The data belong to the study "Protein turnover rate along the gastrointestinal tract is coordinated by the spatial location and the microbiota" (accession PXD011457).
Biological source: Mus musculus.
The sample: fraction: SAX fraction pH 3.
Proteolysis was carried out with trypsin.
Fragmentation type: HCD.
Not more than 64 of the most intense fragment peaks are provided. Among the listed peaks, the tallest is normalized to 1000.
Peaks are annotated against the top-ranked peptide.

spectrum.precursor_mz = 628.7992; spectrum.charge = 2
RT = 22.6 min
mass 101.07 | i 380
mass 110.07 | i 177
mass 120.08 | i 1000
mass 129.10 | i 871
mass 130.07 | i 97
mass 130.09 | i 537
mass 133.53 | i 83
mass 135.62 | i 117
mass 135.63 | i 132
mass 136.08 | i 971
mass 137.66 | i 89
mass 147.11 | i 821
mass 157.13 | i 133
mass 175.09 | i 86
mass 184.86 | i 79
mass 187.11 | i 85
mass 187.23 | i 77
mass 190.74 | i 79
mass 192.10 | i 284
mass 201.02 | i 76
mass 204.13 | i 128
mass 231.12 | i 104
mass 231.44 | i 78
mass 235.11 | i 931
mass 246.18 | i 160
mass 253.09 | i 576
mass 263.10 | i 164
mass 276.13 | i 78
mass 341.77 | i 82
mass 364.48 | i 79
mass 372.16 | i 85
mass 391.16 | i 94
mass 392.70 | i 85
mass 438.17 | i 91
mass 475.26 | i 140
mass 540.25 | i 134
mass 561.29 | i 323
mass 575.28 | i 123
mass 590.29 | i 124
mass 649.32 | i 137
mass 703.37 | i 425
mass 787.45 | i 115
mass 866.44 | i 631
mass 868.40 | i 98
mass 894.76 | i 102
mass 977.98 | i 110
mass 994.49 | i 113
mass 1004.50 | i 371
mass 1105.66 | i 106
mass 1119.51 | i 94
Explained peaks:
ion	m/z
y1	147.11
y2	204.13
y4	475.26
y5	590.29
y6	703.37
y7	866.44
y8	994.49
b2	263.10
b3	391.16
y1-H2O	129.10
y1-NH3	130.09
y2-NH3	187.11
a2	235.11
int(FQ)	276.13
immonium Q	101.07
immonium F	120.08
immonium Y	136.08
Sequences that fit:
#1 DFQYIDRDGK [0.99]
Monoisotopic mass: 1255.5833 Da | Precursor error: +0.4 ppm | Matched intensity: 62% | Stretches of unproven order: D1-F2, R7-D8